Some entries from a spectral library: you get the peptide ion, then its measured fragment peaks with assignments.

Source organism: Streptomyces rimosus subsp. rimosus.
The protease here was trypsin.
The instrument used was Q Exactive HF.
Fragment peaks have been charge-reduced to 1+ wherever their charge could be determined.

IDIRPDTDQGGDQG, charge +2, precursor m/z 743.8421
	1283.588 | 77 [b12+]
	1170.503 | 12
	1168.563 | 39 [b11+]
	1153.480 | 5
	1152.510 | 5
	1151.531 | 4 [b11-NH3+]
	1145.479 | 5 [y11+]
	1140.564 | 7 [a11+]
	1111.541 | 47 [b10+]
	1084.511 | 4
	1083.531 | 4
	1055.488 | 65
	1054.520 | 47 [b9+]
	1038.454 | 8
	1037.482 | 3
	989.379 | 6 [y10+]
	942.395 | 7
	940.449 | 22
	926.460 | 100 [b8+]
	883.430 | 24
	828.459 | 3
	826.400 | 27
	813.379 | 10
	811.435 | 18 [b7+]
	786.293 | 9
	725.431 | 40
	710.385 | 34 [b6+]
	701.418 | 4
	700.417 | 3
	699.433 | 17
	698.347 | 45
	672.347 | 4
	633.292 | 5 [b12-H2O++]
	585.272 | 5
	584.785 | 4 [b11++]
	575.777 | 4 [b11-H2O++]
	547.274 | 4 [b10-H2O++]
	528.255 | 5
	527.765 | 8 [b9++]
	526.195 | 4
	517.278 | 15
	498.305 | 73 [b4+]
	482.272 | 15 [int DIRP]
	472.286 | 7
	470.312 | 5 [a4+]
	463.733 | 8 [b8++]
	454.269 | 13
	444.283 | 5
	436.256 | 22
	433.168 | 8 [y5+]
	429.163 | 8 [int PDTD]
	426.273 | 5
	416.143 | 4 [y5-NH3+]
	398.132 | 5
	385.260 | 7
	368.231 | 10
	359.192 | 15
	358.137 | 26 [y4-H2O+]
	355.199 | 7
	341.182 | 23
	341.111 | 22
	340.128 | 8
	323.098 | 5
	319.124 | 8 [y3+]
	302.099 | 39 [y3-NH3+]
	301.115 | 7 [y3-H2O+]
	284.089 | 7
	272.173 | 29
	270.193 | 14 [int IR]
	255.146 | 97
	253.166 | 13
	247.104 | 10
	244.166 | 10
	244.094 | 37 [int DQ]
	242.078 | 16
	230.150 | 3
	230.078 | 24 [int GGD]
	229.119 | 25 [b2+]
	227.066 | 4
	226.083 | 5
	213.088 | 4 [int PD]
	212.140 | 6
	204.098 | 39 [y2+]
	201.124 | 14 [a2+]
	191.091 | 9
	187.072 | 59 [y2-NH3+]
	186.088 | 45 [y2-H2O+]
	175.120 | 13
	173.056 | 22 [int GD]
	158.092 | 7
	157.108 | 5
	147.076 | 3
	145.061 | 5 [int GD-CO]
	140.082 | 4
	133.061 | 15
	129.103 | 8
	127.050 | 7
	115.087 | 5
	115.051 | 8 [int GG]
	112.087 | 10 [Imm-R-NH3]
Confidence: 0.99

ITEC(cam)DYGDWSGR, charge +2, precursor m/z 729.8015
	1457.733 | 68
	1345.509 | 9 [y11+]
	1298.650 | 6
	1245.437 | 5
	1244.467 | 12 [y10+]
	1226.441 | 4
	1115.422 | 22 [y9+]
	1089.609 | 58
	1083.572 | 4
	1071.562 | 1
	1031.503 | 14
	992.541 | 3
	982.540 | 4
	981.521 | 2
	955.394 | 16 [y8+]
	903.452 | 3
	891.508 | 100
	869.445 | 14
	868.444 | 9
	840.365 | 23 [y7+]
	805.414 | 2
	794.455 | 18
	697.402 | 14
	677.301 | 22 [y6+]
	632.315 | 9
	620.278 | 2 [y5+]
	519.284 | 2
	517.290 | 12
	505.254 | 19 [y4+]
	488.241 | 4
	476.202 | 2
	458.190 | 4
	440.178 | 2
	434.726 | 3
	387.099 | 4
	369.216 | 3
	361.202 | 2
	342.202 | 2
	341.220 | 3
	326.171 | 5 [b3-H2O+]
	319.173 | 5 [y3+]
	318.131 | 2
	315.167 | 2
	315.131 | 2
	300.119 | 3
	297.157 | 10
	276.067 | 3
	270.146 | 16
	256.127 | 4
	244.166 | 3
	242.151 | 2
	240.134 | 2
	232.142 | 5 [y2+]
	231.098 | 6
	228.098 | 2
	215.140 | 7 [b2+]
	214.120 | 6
	213.160 | 3
	213.087 | 2
	203.103 | 6
	201.124 | 2
	201.088 | 2
	200.104 | 2
	199.108 | 5
	197.129 | 23 [b2-H2O+]
	195.113 | 2
	191.087 | 5
	187.145 | 14 [a2+]
	186.124 | 8
	185.165 | 3
	185.129 | 2
	185.092 | 3
	181.098 | 3
	175.120 | 13 [y1+]
	173.093 | 5
	171.150 | 2
	171.113 | 5
	169.134 | 17
	169.098 | 4
	159.092 | 3 [Imm-W]
	159.077 | 6
	158.093 | 2 [y1-NH3+]
	147.114 | 3
	147.077 | 2
	145.097 | 2
	143.118 | 2
	142.123 | 5
	141.102 | 2
	136.077 | 7 [Imm-Y]
	133.043 | 2 [Imm-C(cam)]
	131.082 | 4
	130.066 | 2
	129.103 | 7
	129.066 | 3
	126.056 | 2
	120.081 | 2
	112.088 | 2 [Imm-R-NH3]
	110.072 | 10
	102.056 | 5 [Imm-E]
	101.072 | 5
Confidence: 0.99

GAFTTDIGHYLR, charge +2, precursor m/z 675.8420
	1696.749 | 2
	1500.623 | 3
	1332.678 | 3
	1314.655 | 4
	1222.629 | 3
	1222.617 | 4 [y10+]
	1204.606 | 4 [y10-H2O+]
	1188.573 | 3
	1153.471 | 2
	1137.548 | 20
	1122.565 | 4
	1087.528 | 4
	1075.554 | 35 [y9+]
	1057.545 | 4 [y9-H2O+]
	974.502 | 52 [y8+]
	973.486 | 9
	965.499 | 4
	956.468 | 4
	876.436 | 3
	873.458 | 28 [y7+]
	815.464 | 10
	808.400 | 7
	775.383 | 8
	767.461 | 9
	766.458 | 5
	758.433 | 31 [y6+]
	735.359 | 2
	709.331 | 3
	702.380 | 20
	691.409 | 3
	690.395 | 8
	645.348 | 37 [y5+]
	619.358 | 7
	589.295 | 42
	588.326 | 6 [y4+]
	571.283 | 4
	562.275 | 5
	532.275 | 11
	520.271 | 3
	518.207 | 3
	506.274 | 6
	488.266 | 3
	487.757 | 7 [y8++]
	484.206 | 3
	478.752 | 3 [y8-H2O++]
	462.271 | 2
	451.270 | 7 [y3+]
	445.204 | 3
	427.200 | 6
	421.191 | 6
	377.184 | 5 [b4+]
	358.172 | 7
	348.188 | 5
	332.161 | 4
	330.184 | 3
	318.132 | 3 [int TTD]
	308.107 | 8
	298.177 | 3
	288.203 | 4 [y2+]
	286.139 | 3 [int DIG]
	276.135 | 8 [b3+]
	272.174 | 3
	249.124 | 8 [int FT]
	231.114 | 10 [int FT-H2O]
	229.118 | 10 [int DI]
	227.103 | 3
	221.129 | 7 [int FT-CO]
	219.113 | 3 [int AF]
	213.160 | 4
	211.108 | 2
	209.104 | 12
	201.124 | 21 [int DI-CO]
	199.108 | 4
	197.129 | 4
	195.089 | 2 [int GH]
	191.118 | 4 [int AF-CO]
	191.081 | 3
	185.165 | 14
	185.093 | 8
	183.114 | 5
	181.110 | 5
	176.108 | 3
	175.120 | 28 [y1+]
	173.129 | 2
	171.113 | 10 [int IG]
	169.134 | 4
	165.102 | 6
	159.092 | 3
	159.077 | 3
	157.098 | 3
	147.113 | 3
	143.118 | 7 [int IG-CO]
	136.076 | 6 [Imm-Y]
	133.044 | 5
	129.103 | 10
	129.066 | 5 [b2+]
	120.081 | 100 [Imm-F]
	110.072 | 16 [Imm-H]
	102.056 | 4
	101.072 | 8 [a2+]
Confidence: 0.99